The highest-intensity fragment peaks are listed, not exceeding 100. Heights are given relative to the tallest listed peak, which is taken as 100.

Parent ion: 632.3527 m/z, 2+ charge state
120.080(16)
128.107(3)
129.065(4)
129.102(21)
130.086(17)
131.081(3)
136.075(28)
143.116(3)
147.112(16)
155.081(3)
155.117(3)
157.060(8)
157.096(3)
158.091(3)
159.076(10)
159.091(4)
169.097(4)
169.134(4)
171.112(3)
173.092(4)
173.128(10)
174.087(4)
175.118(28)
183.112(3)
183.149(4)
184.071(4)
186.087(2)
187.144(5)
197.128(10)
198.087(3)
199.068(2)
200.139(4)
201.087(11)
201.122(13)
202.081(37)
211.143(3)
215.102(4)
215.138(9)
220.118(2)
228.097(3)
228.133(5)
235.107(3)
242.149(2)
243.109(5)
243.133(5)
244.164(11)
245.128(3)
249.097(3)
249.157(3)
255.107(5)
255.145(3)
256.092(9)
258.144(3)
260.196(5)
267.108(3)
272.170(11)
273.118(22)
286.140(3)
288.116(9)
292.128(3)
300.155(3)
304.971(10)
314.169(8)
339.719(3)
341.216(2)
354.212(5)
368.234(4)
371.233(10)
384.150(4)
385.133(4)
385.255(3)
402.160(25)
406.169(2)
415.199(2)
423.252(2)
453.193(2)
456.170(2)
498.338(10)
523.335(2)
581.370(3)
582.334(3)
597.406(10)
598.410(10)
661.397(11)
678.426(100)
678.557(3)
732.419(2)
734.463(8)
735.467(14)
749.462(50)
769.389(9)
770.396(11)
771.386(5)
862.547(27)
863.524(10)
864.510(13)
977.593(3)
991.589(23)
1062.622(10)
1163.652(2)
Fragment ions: 175.118 is y1, 581.370 is y5, 678.426 is y6, 339.719 is y6++, 749.462 is y7, 862.547 is y8, 991.589 is y9, 1062.622 is y10, 202.081 is b2, 273.118 is b3, 402.160 is b4, 158.091 is y1-NH3, 354.212 is y3-NH3, 661.397 is y6-NH3, 184.071 is b2-H2O, 255.107 is b3-H2O, 256.092 is b3-NH3, 384.150 is b4-H2O, 385.133 is b4-NH3, 174.087 is a2, 131.081 is internal SA-CO, 159.076 is internal SA, 169.097 is internal AP, 169.134 is internal PV-CO, 173.092 is internal AE-CO, 183.149 is internal PL-CO, 197.128 is internal PV, 201.087 is internal AE, 211.143 is internal PL, 215.138 is internal EI-CO, 243.133 is internal EI, 288.116 is internal SAE, 314.169 is internal AEI
What it could be:
  NSAEIAPPLPVR [99%]
Chemical formula: C56H94N16O17 | Intensity explained: 53% | Organism: Mus musculus

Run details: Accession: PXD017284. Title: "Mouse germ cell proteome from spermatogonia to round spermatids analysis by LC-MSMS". Derived from Mus musculus. Sample conditions: material: male germ cells; fraction: fraction 2. The protease used was trypsin. Fragment spectra were generated by HCD and measured on Q Exactive HF.